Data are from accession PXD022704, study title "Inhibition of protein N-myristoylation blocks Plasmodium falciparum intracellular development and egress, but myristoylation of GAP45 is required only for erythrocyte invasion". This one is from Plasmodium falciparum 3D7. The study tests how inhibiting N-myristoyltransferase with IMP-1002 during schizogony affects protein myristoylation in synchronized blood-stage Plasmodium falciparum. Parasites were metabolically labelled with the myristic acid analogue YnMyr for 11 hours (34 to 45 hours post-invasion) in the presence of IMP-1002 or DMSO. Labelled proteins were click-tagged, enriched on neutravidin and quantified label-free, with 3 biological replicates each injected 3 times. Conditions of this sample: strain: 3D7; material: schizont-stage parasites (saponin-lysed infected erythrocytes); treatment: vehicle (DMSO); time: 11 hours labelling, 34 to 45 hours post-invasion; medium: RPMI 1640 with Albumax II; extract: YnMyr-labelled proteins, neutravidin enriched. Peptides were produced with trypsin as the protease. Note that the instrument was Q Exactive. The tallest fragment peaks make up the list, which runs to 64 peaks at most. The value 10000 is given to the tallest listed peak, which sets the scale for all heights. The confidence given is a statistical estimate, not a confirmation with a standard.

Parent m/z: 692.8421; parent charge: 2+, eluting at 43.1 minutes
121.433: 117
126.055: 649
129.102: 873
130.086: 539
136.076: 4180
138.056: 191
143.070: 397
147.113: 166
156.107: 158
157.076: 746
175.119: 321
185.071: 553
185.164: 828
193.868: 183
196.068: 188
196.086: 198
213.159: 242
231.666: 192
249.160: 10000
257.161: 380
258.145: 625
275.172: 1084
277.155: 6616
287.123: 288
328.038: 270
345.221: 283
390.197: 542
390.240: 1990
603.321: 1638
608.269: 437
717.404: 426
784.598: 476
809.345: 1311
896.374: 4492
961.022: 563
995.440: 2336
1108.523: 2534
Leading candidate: YILVSNSSMDQK
Reliability: 99%
PTMs: none
Monoisotopic mass: 1383.6704 Da
Precursor mass error: -0.6 ppm
Explained intensity: 83%
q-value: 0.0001
Protein match: Merozoite surface protein 1 (MSP1, Q8I0U8)
Neutral mass: 1383.670 Da
Order not fixed by the main ion series: Y1-I2, N6-S7, S8-M9
Annotated peaks:
121.433: 117 unknown
126.055: 649 unknown
129.102: 873 y(1)-18
130.086: 539 y(1)-17
136.076: 4180 immonium Y
138.056: 191 unknown
143.070: 397 unknown
147.113: 166 y(1)
156.107: 158 unknown
157.076: 746 unknown
175.119: 321 unknown
185.071: 553 unknown
185.164: 828 int LV-28
193.868: 183 unknown
196.068: 188 unknown
196.086: 198 unknown
213.159: 242 int LV
231.666: 192 unknown
249.160: 10000 a(2)
257.161: 380 y(2)-18
258.145: 625 y(2)-17
275.172: 1084 y(2)
277.155: 6616 b(2)
287.123: 288 unknown
328.038: 270 unknown
345.221: 283 unknown
390.197: 542 y(3)
390.240: 1990 b(3)
603.321: 1638 unknown
608.269: 437 y(5)
717.404: 426 unknown
784.598: 476 unknown
809.345: 1311 y(7)
896.374: 4492 y(8)
961.022: 563 unknown
995.440: 2336 y(9)
1108.523: 2534 y(10)